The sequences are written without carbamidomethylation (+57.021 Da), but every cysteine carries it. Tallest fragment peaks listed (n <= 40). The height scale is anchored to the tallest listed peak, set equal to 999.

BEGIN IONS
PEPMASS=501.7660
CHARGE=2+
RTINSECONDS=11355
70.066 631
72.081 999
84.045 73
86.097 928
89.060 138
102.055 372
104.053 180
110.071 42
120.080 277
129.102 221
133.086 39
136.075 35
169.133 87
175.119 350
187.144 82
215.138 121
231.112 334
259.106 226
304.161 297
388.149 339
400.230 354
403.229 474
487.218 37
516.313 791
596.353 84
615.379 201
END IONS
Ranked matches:
* [-17.0265]-QFEVLVER (confidence 99%)
Mods: cyclisation to pyroglutamate on the N-terminus
Formula: C46H71N11O14
Error: -0.7 ppm
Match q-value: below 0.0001
Neutral mass: 1001.517 Da
Ion assignments: 72.081 [imm. V] | 84.045 [a1] | 86.097 [imm. L/I] | 102.055 [imm. E] | 120.080 [imm. F] | 175.119 [y1] | 231.112 [a2] | 259.106 [b2] | 304.161 [y2] | 388.149 [b3] | 403.229 [y3] | 487.218 [b4] | 516.313 [y4] | 615.379 [y5]

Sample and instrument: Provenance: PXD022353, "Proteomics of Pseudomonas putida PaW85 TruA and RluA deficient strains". The origin of the sample is Pseudomonas putida KT2440. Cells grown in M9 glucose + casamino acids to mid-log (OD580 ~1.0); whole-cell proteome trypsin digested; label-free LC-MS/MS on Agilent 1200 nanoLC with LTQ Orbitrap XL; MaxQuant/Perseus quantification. Conditions of this sample: strain: PaW85 (KT2440 isogenic); material: whole cells; genotype: rluA deletion; medium: M9 glucose + casamino acids; time: mid-log phase. The protease used was trypsin. Which instrument? LTQ Orbitrap XL.